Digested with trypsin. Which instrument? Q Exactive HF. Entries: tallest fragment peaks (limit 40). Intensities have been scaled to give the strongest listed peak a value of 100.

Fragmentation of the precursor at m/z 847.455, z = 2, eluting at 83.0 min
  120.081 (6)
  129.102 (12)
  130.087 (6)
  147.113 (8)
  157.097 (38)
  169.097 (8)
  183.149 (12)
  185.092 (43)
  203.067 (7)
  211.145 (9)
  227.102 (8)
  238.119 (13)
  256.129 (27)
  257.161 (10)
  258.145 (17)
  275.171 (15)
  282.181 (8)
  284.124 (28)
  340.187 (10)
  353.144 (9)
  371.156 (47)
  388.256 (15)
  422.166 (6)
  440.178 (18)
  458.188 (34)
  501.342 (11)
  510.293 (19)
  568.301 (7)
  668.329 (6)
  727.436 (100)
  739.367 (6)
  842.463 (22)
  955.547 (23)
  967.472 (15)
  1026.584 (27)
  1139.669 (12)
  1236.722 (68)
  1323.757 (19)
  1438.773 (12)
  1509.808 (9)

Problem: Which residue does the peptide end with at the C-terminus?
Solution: Lysine, K.

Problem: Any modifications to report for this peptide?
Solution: No, there is none to report.

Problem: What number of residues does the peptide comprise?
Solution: 16 residues.

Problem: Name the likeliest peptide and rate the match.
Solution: {"SPADSPLALDPELLQK": "secure, 99%"}

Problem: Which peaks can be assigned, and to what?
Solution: 129.102 is y1-H2O | 130.087 is y1-NH3 | 147.113 is y1 | 157.097 is a2 | 169.097 is int PA | 183.149 is int PL-CO | 185.092 is b2 | 203.067 is int DS | 211.145 is int PL | 227.102 is int PE | 238.119 is b3-H2O | 256.129 is b3 | 257.161 is y2-H2O | 258.145 is y2-NH3 | 275.171 is y2 | 282.181 is int PLA | 284.124 is int PAD | 340.187 is int PEL | 353.144 is b4-H2O | 371.156 is b4 | 388.256 is y3 | 440.178 is b5-H2O | 458.188 is b5 | 501.342 is y4 | 510.293 is int PLALD | 668.329 is b7 | 727.436 is y6 | 739.367 is b8 | 842.463 is y7 | 955.547 is y8 | 967.472 is b10 | 1026.584 is y9 | 1139.669 is y10 | 1236.722 is y11 | 1323.757 is y12 | 1438.773 is y13 | 1509.808 is y14

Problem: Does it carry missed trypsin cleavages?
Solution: Missed cleavages: none.